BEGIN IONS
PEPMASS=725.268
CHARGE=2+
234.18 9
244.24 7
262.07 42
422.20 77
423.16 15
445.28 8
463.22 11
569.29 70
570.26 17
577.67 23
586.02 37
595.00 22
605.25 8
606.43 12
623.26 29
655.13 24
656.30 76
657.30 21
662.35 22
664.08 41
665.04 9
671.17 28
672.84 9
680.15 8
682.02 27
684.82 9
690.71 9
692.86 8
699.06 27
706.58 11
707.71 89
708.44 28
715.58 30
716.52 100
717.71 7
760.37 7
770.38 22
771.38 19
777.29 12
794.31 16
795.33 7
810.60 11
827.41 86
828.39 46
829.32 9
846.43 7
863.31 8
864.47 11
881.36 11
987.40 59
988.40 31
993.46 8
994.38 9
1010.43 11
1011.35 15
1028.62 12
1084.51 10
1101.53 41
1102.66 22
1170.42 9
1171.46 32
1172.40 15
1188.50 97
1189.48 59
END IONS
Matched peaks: 422.20 = y3 | 569.29 = y4 | 656.30 = y5 | 770.38 = y6 | 827.41 = y7 | 987.40 = y8 | 1101.53 = y9 | 1188.50 = y10 | 595.00 = y10(2+) | 682.02 = y11(2+) | 463.22 = b4 | 623.26 = b5 | 680.15 = b6 | 794.31 = b7 | 881.36 = b8 | 445.28 = b4-18 | 605.25 = b5-18 | 777.29 = b7-17 | 863.31 = b8-18 | 1010.43 = b9-18 | 1011.35 = b9-17 | 1170.42 = b10-18 | 234.18 = a2 | 262.07 = b2 or y2 | 1171.46 = y10-17 or b10-17 | 716.52 = precursor-18(2+) | 423.16 = y3 iso1 | 570.26 = y4 iso1 | 657.30 = y5 iso1 | 795.33 = b7 iso1 | 828.39 = y7 iso1 | 988.40 = y8 iso1 | 1102.66 = y9 iso1 | 1189.48 = y10 iso1
Proposed peptide: SC[+71.0371]SNC[+57.0215]GNSFC[+57.0215]SR
ID confidence: 0.90
Alternative assignments: nothing close
Cleavages seen: 9 of 11
Protein: Protrudin (Zfyve27, Q3TXX3)
Protein positions: 369-380
Taxon: Mus musculus
Measured neutral mass: 1448.521 Da

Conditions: Organism(s): Mus musculus. FLAG immunopurification from whole cell extracts, SDS-PAGE with silver staining, shotgun LC-MS/MS on an LTQ Orbitrap. Sample conditions: strain: Neuro2A; material: cells; extract: FLAG immunoprecipitate. The peptides come from proteins digested with trypsin. MS instrument: LTQ Orbitrap. MS2 resolution: low (0.5 m/z tolerance).